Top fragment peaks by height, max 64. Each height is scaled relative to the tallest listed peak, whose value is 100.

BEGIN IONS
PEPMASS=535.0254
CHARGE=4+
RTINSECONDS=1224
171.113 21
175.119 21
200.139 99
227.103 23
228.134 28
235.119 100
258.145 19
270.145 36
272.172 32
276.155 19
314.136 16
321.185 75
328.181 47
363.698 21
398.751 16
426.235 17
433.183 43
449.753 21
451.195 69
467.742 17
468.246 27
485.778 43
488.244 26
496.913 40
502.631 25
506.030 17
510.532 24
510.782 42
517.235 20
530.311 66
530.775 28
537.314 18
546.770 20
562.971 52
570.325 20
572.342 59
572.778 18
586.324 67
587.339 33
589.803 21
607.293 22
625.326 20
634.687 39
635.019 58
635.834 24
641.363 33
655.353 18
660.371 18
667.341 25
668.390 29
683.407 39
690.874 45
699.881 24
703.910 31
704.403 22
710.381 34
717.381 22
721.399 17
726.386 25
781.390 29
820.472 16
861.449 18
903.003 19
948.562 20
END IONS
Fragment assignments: 276.155 is y2+ +EK; 572.342 is y5+ +PAK; 562.971 is y14+++; 667.341 is y17+++ +PTD; 235.119 is b2+ +HP; 451.195 is b4+ +TD; 635.834 is b11++; 699.881 is b12++ +K; 258.145 is y2-H2O+; 641.363 is y6-H3PO4+; 321.185 is y6-H3PO4++; 660.371 is y12-H3PO4++; 903.003 is y16-H3PO4++; 433.183 is b4-H2O+; 690.874 is b12-H2O++; 510.532 is prec-H3PO4++++; 530.775 is prec-NH3++++; 314.136 is internal PTD; 426.235 is internal PAKE; 510.782 is prec-H3PO4++++ M+1
Top candidate: HPTDIRPPEQVKS[+79.9663]PAKEK, probable
Modifications: phosphorylation on S13
Monoisotopic mass: 2136.0729 Da
Mass error: -0.2 ppm
Bonds covered: 7 of 17
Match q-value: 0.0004
Organism: Mus musculus

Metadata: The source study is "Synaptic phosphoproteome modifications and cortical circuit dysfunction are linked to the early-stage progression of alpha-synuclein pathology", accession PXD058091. Source organism: Mus musculus. Sample details: strain: C57; material: sensorimotor cortex homogenate; treatment: monomeric alpha-synuclein (control); time: 3 months post-injection; extract: phosphopeptide enrichment (PolyMAC). The proteins underwent trypsin digestion. The mass spectrometer used was Orbitrap Fusion Lumos, with HCD as the fragmentation method.